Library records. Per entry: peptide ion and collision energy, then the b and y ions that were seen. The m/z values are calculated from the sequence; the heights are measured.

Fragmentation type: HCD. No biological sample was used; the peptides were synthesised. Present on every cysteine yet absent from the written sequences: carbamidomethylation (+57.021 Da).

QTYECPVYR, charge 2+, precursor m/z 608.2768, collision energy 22
175.1190 | 0.11 y1
230.1135 | 0.22 b2
338.1823 | 0.17 y2
347.6707 | 0.11 y5(2+)
412.1920 | 0.08 y6(2+)
493.7237 | 0.21 y7(2+)
522.2195 | 0.14 b4
534.3035 | 1.00 y4
544.2475 | 0.02 y8(2+)
694.3341 | 0.73 y5
823.3767 | 0.39 y6
986.4400 | 0.59 y7
1087.4877 | 0.06 y8

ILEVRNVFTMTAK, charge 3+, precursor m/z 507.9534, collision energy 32
147.1128 | 0.20 y1
218.1499 | 0.15 y2
227.1754 | 0.22 b2
319.1976 | 0.13 y3
356.2180 | 0.01 b3
450.2381 | 0.05 y4
534.2869 | 0.01 y9(2+)
551.2858 | 0.10 y5
583.8212 | 0.32 y10(2+)
648.3425 | 1.00 y11(2+)
698.3542 | 0.08 y6
704.8845 | 0.92 y12(2+)
725.4304 | 0.04 b6
824.4988 | 0.02 b7
911.4655 | 0.02 y8

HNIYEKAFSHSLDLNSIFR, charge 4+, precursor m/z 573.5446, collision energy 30
175.1190 | 0.13 y1
252.1091 | 0.27 b2
322.1874 | 0.33 y2
365.1932 | 0.21 b3
409.8683 | 0.25 b10(3+)
428.7192 | 0.05 b7(2+)
435.2714 | 0.29 y3
438.8790 | 0.34 b11(3+)
476.5737 | 0.03 b12(3+)
514.9160 | 1.00 b13(3+)
522.3035 | 0.68 y4
528.2565 | 0.15 b4
545.7695 | 0.04 b9(2+)
552.6107 | 0.07 b14(3+)
590.6251 | 0.11 b15(3+)
601.3198 | 0.09 y10(2+)
614.2989 | 0.20 b10(2+)
619.6357 | 0.04 b16(3+)
636.3464 | 0.65 y5
657.2991 | 0.25 b5
657.8149 | 0.18 b11(2+)
714.3569 | 0.10 b12(2+)
718.3701 | 0.11 y12(2+)
749.4304 | 0.23 y6
753.8886 | 0.18 y13(2+)
771.8704 | 0.68 b13(2+)
785.3940 | 0.04 b6
817.9361 | 0.10 y14(2+)
828.4125 | 0.26 b14(2+)
864.4574 | 0.44 y7
885.4339 | 0.12 b15(2+)
928.9500 | 0.04 b16(2+)
977.5414 | 0.18 y8
1064.5735 | 0.08 y9

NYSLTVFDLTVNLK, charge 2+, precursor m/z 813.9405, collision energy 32
147.1128 | 0.09 y1
260.1969 | 0.07 y2
278.1135 | 0.98 b2
365.1456 | 0.29 b3
374.2398 | 0.46 y3
473.3082 | 0.27 y4
478.2296 | 0.03 b4
574.3559 | 0.29 y5
579.2773 | 0.07 b5
678.3457 | 0.03 b6
687.4399 | 0.28 y6
802.4669 | 0.32 y7
949.5353 | 1.00 y8
1048.6038 | 0.49 y9
1149.6514 | 0.77 y10
1262.7355 | 0.27 y11
1349.7675 | 0.53 y12

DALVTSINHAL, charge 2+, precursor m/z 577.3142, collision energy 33
132.1019 | 0.06 y1
187.0713 | 0.68 b2
203.1390 | 0.02 y2
284.1661 | 0.02 y5(2+)
300.1554 | 1.00 b3
340.1979 | 0.33 y3
399.2238 | 0.09 b4
454.2408 | 0.20 y4
500.2715 | 0.03 b5
567.3250 | 0.08 y5
654.3569 | 0.22 y6
755.4046 | 0.71 y7
854.4730 | 0.33 y8
967.5571 | 0.04 y9

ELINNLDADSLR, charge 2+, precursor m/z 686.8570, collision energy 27
175.1190 | 0.07 y1
243.1339 | 0.68 b2
288.2030 | 0.03 y2
356.2180 | 0.09 b3
375.2350 | 0.18 y3
470.2609 | 0.04 b4
490.2620 | 0.16 y4
509.2516 | 0.05 y9(2+)
561.2991 | 0.33 y5
565.7936 | 0.14 y10(2+)
584.3038 | 0.06 b5
622.3357 | 0.02 y11(2+)
676.3260 | 0.98 y6
697.3879 | 0.04 b6
789.4101 | 0.46 y7
903.4531 | 0.44 y8
1017.4960 | 1.00 y9
1130.5801 | 0.28 y10

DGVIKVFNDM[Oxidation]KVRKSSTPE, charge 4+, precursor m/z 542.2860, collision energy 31
148.0604 | 0.45 y1
173.0557 | 0.17 b2
245.1132 | 1.00 y2
272.1241 | 0.26 b3
346.1609 | 0.02 y3
385.2082 | 0.04 b4
393.5448 | 0.03 y10(3+)
437.2451 | 0.02 b8(2+)
452.2484 | 0.04 y8(2+)
589.8135 | 0.09 y10(2+)
594.6453 | 0.29 y15(3+)
607.6611 | 0.02 b16(3+)
612.3715 | 0.08 b6
632.3400 | 0.67 y16(3+)
641.3436 | 0.34 b17(3+)
647.3270 | 0.14 y11(2+)
648.3199 | 0.03 y6
665.3629 | 0.20 y17(3+)
673.6946 | 0.03 b18(3+)
681.8579 | 0.05 b12(2+)
684.3700 | 0.19 y18(3+)
704.3484 | 0.15 y12(2+)
777.8827 | 0.15 y13(2+)
827.4169 | 0.29 y14(2+)
891.4644 | 0.08 y15(2+)

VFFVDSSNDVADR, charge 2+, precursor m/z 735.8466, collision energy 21
175.1190 | 0.05 y1
247.1441 | 0.81 b2
290.1459 | 0.07 y2
361.1830 | 0.17 y3
394.2125 | 0.75 b3
460.2514 | 0.06 y4
493.2809 | 0.27 b4
539.2440 | 0.03 y10(2+)
575.2784 | 0.06 y5
608.3079 | 0.19 b5
612.7782 | 0.87 y11(2+)
686.3124 | 0.21 y12(2+)
689.3213 | 0.13 y6
695.3399 | 0.05 b6
776.3533 | 0.22 y7
782.3719 | 0.02 b7
863.3854 | 0.39 y8
896.4149 | 0.02 b8
978.4123 | 1.00 y9
1011.4418 | 0.04 b9
1077.4807 | 0.52 y10
1110.5103 | 0.05 b10
1181.5474 | 0.02 b11
1224.5491 | 0.55 y11
1296.5742 | 0.01 b12
1371.6176 | 0.02 y12

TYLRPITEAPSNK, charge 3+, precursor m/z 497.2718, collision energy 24
223.1239 | 0.04 y4(2+)
258.6425 | 0.02 y5(2+)
265.1183 | 0.11 b2
316.1818 | 0.02 b5(2+)
372.7238 | 0.02 b6(2+)
373.6876 | 0.01 y7(2+)
423.2476 | 0.02 b7(2+)
445.2405 | 0.14 y4
478.7560 | 0.03 y9(2+)
487.7689 | 0.03 b8(2+)
516.2776 | 0.07 y5
523.2875 | 0.02 b9(2+)
534.3035 | 0.01 b4
556.8066 | 0.07 y10(2+)
613.3486 | 1.00 y11(2+)
645.3203 | 0.05 y6
694.8802 | 0.15 y12(2+)
744.4403 | 0.04 b6
746.3679 | 0.03 y7
845.4880 | 0.01 b7
956.5048 | 0.01 y9
974.5306 | 0.02 b8